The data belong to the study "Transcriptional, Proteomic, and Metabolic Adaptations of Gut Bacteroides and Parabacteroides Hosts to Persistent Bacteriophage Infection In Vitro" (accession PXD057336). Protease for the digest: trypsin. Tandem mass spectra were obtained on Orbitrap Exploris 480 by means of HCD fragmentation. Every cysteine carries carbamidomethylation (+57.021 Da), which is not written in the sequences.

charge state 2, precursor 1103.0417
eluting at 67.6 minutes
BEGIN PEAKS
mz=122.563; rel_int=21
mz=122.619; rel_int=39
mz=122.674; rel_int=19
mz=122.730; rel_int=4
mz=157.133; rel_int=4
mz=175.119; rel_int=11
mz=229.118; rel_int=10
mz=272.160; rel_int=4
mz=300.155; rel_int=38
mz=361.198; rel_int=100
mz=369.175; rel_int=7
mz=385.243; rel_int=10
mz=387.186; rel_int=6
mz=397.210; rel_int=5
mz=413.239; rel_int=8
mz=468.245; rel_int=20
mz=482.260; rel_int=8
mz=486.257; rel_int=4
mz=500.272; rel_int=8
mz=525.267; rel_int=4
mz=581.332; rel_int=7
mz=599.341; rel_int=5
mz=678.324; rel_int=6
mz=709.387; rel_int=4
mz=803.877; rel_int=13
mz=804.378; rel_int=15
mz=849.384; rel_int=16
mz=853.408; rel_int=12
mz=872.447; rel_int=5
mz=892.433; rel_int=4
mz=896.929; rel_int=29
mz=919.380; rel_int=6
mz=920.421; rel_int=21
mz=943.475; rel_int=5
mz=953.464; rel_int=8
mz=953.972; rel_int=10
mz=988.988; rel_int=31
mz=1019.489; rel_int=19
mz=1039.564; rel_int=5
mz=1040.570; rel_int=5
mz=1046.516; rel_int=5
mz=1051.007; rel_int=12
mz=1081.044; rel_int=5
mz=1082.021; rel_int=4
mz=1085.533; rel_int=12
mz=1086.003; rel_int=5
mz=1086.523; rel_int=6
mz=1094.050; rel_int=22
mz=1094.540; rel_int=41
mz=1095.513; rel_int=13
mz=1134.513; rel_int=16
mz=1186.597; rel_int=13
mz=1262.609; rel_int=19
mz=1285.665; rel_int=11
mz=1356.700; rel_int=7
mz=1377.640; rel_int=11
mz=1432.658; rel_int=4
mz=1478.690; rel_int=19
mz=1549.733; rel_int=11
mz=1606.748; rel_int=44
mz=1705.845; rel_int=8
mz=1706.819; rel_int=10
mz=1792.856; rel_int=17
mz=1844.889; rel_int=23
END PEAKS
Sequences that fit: {"LDAISVGATDKDVAGNTTDWR": "99%"}
PTMs: none | Chemical formula: C93H149N27O35 | Mass error: -0.9 ppm | Explained intensity: 71% | Bond coverage: 16 of 20 | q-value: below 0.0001 | Measured neutral mass: 2204.069 Da | Order taken from the database: L1-D2, G15-N16, T17-D19
Marked peaks: 175.119 = y1, 229.118 = b2, 272.160 = a3, 300.155 = b3, 361.198 = y2, 385.243 = a4, 387.186 = int. DAIS, 413.239 = b4, 482.260 = b5-H2O, 500.272 = b5, 581.332 = b6-H2O, 599.341 = b6, 678.324 = y5, 709.387 = b8-H2O, 803.877 = y15++, 804.378 = y15++ M+1, 849.384 = y7, 853.408 = y16++, 896.929 = y17++, 920.421 = y8, 943.475 = b10, 953.464 = y18++, 953.972 = y18++ M+1, 988.988 = y19++, 1019.489 = y9, 1094.540 = p-NH3++, 1134.513 = y10, 1186.597 = b12, 1262.609 = y11, 1285.665 = b13, 1356.700 = b14, 1377.640 = y12, 1478.690 = y13, 1549.733 = y14, 1606.748 = y15, 1792.856 = y17, 1844.889 = b19